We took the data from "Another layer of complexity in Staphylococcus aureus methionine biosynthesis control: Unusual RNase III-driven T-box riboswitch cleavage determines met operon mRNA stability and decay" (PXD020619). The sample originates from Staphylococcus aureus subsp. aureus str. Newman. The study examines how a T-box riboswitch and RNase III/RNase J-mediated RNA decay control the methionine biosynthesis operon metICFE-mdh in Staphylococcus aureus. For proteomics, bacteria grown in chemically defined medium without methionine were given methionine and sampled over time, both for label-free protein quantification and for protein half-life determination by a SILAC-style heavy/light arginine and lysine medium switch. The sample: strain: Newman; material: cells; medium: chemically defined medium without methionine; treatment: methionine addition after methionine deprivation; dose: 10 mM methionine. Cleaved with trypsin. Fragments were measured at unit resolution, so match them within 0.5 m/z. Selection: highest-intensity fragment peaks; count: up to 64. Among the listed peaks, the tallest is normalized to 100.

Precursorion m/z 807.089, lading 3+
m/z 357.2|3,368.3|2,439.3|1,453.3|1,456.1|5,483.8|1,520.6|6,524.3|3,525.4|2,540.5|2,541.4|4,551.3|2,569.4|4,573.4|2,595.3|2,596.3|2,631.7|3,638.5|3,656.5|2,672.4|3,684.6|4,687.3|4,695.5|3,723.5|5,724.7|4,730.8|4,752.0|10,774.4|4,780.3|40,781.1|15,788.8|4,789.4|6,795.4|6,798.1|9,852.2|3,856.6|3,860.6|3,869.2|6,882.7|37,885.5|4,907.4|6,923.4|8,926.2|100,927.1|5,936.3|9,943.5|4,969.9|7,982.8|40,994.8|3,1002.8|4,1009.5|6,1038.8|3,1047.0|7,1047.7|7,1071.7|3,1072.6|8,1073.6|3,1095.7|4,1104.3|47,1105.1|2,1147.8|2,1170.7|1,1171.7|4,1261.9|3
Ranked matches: {"VINELSFGGGAINDTLMHLANPK[Label:13C(6)15N(2)]": 0.99}
PTMs: a heavy SILAC label on K23; Molecular formula: C100[13C]6H171N27[15N]2O33S; Calculated mass: 2418.2457 Da; Intensity explained: 59%; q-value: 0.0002; Species: Staphylococcus aureus; Observed mass: 2418.245 Da
Ions assigned:
y6: 687.3
y13(2+): 723.5
y14(2+): 752.0
y15(2+): 780.3
y17(2+): 882.7
y18(2+): 926.2
y19(2+): 982.8
y21(2+): 1104.3
b4: 456.1
b5: 569.4
b6: 656.5
b8: 860.6
b5-H2O: 551.3